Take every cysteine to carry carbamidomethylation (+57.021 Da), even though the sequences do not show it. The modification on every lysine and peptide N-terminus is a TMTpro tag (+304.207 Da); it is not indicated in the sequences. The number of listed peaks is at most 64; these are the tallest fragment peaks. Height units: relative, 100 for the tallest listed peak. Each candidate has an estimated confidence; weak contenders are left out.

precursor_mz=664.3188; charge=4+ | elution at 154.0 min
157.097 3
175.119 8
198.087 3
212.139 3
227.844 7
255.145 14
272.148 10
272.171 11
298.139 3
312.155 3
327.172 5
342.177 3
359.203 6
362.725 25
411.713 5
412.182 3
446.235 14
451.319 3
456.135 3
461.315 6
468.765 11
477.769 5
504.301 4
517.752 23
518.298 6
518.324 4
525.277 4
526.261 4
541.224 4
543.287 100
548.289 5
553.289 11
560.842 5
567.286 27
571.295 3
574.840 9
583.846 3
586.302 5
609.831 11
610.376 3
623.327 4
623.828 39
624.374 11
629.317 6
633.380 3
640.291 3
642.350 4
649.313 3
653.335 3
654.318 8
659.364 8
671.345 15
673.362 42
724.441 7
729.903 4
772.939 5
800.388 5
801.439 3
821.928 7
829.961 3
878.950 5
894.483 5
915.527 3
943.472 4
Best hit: RPPS(+79.97)PDVIVLS(+79.97)DNEQPSSPR
Chance of being right: 0.99
Other candidates: -
Modified residues: phosphorylation on S4 and phosphorylation on S11
Explained intensity: 76%
Bonds covered: 14 of 19
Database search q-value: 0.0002
Source protein: Transcriptional repressor p66-alpha (GATAD2A, Q86YP4)
Protein positions: 97-116
Taxon: Homo sapiens
Precursor neutral mass: 2653.246 Da
Order not shown by the fragments: P2-S4, P5-D6, S11-N13
Identified fragments:
  175.119 y1+
  272.171 y2+
  359.203 y3+
  446.235 y4+
  543.287 y5+
  272.148 y5++
  671.345 y6+
  800.388 y7+
  461.315 b1+
  411.713 b4++
  517.752 b6++
  567.286 b7++
  623.828 b8++
  673.362 b9++
  729.903 b10++
  255.145 y2-NH3+
  342.177 y3-NH3+
  525.277 y5-H2O+
  526.261 y5-NH3+
  653.335 y6-H2O+
  654.318 y6-NH3+
  327.172 y6-H2O++
  724.441 b4-H3PO4+
  362.725 b4-H3PO4++
  468.765 b6-H3PO4++
  518.298 b7-H3PO4++
  574.840 b8-H3PO4++
  624.374 b9-H3PO4++
  821.928 b12-H3PO4++
  878.950 b13-H3PO4++
  943.472 b14-H3PO4++
  312.155 PDV internal

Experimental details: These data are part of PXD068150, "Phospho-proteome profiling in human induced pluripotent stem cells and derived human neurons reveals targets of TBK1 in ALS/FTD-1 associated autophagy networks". The sample originates from Homo sapiens. Experimental condition: method: TMTpro 18-plex, Orbitrap HCD MS2. The protein sample was treated with trypsin for digestion. Acquired with HCD fragmentation.